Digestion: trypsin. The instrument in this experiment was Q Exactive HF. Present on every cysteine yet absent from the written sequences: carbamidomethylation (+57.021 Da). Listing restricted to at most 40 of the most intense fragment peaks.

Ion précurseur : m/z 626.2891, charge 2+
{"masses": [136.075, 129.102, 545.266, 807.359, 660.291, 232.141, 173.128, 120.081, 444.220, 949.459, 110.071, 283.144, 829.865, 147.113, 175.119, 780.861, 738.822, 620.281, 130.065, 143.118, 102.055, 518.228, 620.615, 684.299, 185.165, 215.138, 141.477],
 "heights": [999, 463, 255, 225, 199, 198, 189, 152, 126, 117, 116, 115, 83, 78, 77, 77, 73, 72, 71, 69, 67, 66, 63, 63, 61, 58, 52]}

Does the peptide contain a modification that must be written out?
Yes, this peptide has cyclisation to pyroglutamate on the N-terminus.

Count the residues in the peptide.
Number of residues: 11.

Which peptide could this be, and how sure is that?
* [-17.0265]-QAVYFDTPDGR (fairly high, 90%)

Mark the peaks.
{"136.075": "immonium Y", "545.266": "y5", "807.359": "y7", "660.291": "y6", "232.141": "y2", "120.081": "immonium F", "444.220": "y4", "175.119": "y1"}

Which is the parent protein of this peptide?
Glycerol-3-phosphate dehydrogenase (BATR1942_02250, A0ABM5LUL1), residues 269 to 279.

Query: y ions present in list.
y1, y2, y4, y5, y6 and y7.

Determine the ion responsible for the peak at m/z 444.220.
The signal at m/z 444.220 corresponds to y4, namely the last 4 residues (PDGR), charge 1+.

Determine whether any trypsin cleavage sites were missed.
The peptide contains none.